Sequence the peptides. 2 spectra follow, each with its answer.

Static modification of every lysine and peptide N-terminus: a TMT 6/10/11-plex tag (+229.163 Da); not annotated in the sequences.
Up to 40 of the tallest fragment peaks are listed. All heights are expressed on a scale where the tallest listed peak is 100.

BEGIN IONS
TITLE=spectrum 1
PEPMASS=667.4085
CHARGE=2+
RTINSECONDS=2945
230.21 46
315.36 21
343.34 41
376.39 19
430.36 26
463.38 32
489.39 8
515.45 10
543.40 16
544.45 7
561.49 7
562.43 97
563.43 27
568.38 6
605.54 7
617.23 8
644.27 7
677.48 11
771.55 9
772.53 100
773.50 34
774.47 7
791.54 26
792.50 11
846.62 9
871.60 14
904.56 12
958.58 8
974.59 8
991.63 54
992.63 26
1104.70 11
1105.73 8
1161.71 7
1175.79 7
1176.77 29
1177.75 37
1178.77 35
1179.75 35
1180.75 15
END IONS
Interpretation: ISLNDVSK
Match confidence: 99%
Formula: C53[13C]8H106N12[15N]2O18; Precursor neutral mass: 1332.802 Da
Marked peaks: 315.36 a1 | 343.34 b1 | 376.39 y1 | 430.36 b2 | 463.38 y2 | 515.45 a3 | 543.40 b3 | 562.43 y3 | 563.43 y3 isotope | 677.48 y4 | 772.53 b5 | 773.50 b5 isotope | 791.54 y5 | 792.50 y5 isotope | 871.60 b6 | 904.56 y6 | 958.58 b7 | 974.59 y7-NH3 | 991.63 y7 | 992.63 y7 isotope

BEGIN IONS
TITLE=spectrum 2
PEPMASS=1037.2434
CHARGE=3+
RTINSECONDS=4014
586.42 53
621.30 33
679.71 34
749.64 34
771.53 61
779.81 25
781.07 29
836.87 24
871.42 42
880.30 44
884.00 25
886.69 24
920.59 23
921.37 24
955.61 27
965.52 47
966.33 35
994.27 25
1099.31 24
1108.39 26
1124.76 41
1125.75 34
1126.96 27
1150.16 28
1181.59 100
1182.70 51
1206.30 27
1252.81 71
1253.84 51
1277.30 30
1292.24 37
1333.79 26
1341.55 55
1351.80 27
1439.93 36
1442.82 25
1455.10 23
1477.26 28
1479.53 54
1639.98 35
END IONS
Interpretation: SLVGLGGTKSISISVAGGGGGFGAAGGFGGR
Match confidence: 90%
Formula: C131[13C]8H227N37[15N]2O41; Precursor neutral mass: 3108.708 Da
Marked peaks: 586.42 b4 | 621.30 y7 | 749.64 y9 | 836.87 b13 2+ | 880.30 b14 2+ | 886.69 a8 | 965.52 b16 2+ | 1124.76 y14 | 1125.75 y14 isotope | 1181.59 y15 or b22 2+ | 1206.30 y26 2+ | 1252.81 y16 | 1253.84 y16 isotope | 1351.80 y17 | 1439.93 b29 2+ | 1455.10 b11-NH3

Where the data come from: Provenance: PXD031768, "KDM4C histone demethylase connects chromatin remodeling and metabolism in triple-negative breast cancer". The sample originates from Homo sapiens. Sample conditions: extract: KDM4C chromatin immunoprecipitation (RIME). Proteins were cut into peptides with trypsin. Instrument = LTQ Orbitrap Velos; fragmentation = CID. Fragment masses are of low resolution, good to about 0.5 m/z.